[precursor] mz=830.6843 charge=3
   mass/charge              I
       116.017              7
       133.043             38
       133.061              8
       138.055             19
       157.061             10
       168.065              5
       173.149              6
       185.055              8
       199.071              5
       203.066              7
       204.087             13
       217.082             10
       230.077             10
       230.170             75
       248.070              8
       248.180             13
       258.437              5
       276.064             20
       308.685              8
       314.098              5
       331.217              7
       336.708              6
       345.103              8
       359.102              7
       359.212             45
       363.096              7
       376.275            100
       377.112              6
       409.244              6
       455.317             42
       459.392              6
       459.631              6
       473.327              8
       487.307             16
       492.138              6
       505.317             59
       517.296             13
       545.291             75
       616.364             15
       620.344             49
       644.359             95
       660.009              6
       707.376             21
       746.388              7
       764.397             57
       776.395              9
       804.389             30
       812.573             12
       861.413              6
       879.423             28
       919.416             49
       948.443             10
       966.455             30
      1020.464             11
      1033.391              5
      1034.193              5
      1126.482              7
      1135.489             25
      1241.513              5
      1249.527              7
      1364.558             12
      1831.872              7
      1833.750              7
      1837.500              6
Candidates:
1. (+229.16)-EWVC(+57.02)DTDNDC(+57.02)SDGSDEK(+229.16) (99%)
Mods: a TMT 6/10/11-plex tag on the N-terminus, carbamidomethylation on C4, carbamidomethylation on C10 and a TMT 6/10/11-plex tag on K17
Molecular formula: C94[13C]8H154N24[15N]2O42S2
Monoisotopic mass: 2489.0364 Da
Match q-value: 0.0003
Organism: Mus musculus
Observed mass: 2489.031 Da
Order not shown by the fragments: none
Identified fragments: 376.275 is y1, 644.359 is b3, 230.170 is cleaved tag, 545.291 is b2, 505.317 is y2, 764.397 is y5, 620.344 is y3, 919.416 is b5, 359.212 is b1, 133.043 is imm C(cam), 966.455 is y7, 804.389 is b4, 879.423 is y6, 1135.489 is b7, 707.376 is y4, 276.064 is int. C(+57.02)D, 487.307 is y2-H2O, 616.364 is a3, 517.296 is a2, 1364.558 is b9, 1020.464 is b6, 230.077 is int. DN, 948.443 is y7-H2O, 217.082 is int. DT, 776.395 is a4, 345.103 is int. DND, 248.070 is int. C(+57.02)S, 185.055 is int. SD-H2O, 746.388 is y5-H2O, 331.217 is a1, 203.066 is int. SD, 359.102 is int. C(+57.02)DT-H2O, 1126.482 is y8, 1249.527 is b8, 363.096 is int. DC(+57.02)S, 861.413 is y6-H2O, 492.138 is int. C(+57.02)DTD, 377.112 is int. C(+57.02)DT, 1241.513 is y9, 199.071 is int. DT-H2O

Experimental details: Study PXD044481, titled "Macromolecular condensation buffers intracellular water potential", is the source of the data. Sample from Mus musculus. Digestion: trypsin. Instrument: Q Exactive (fragmentation by HCD).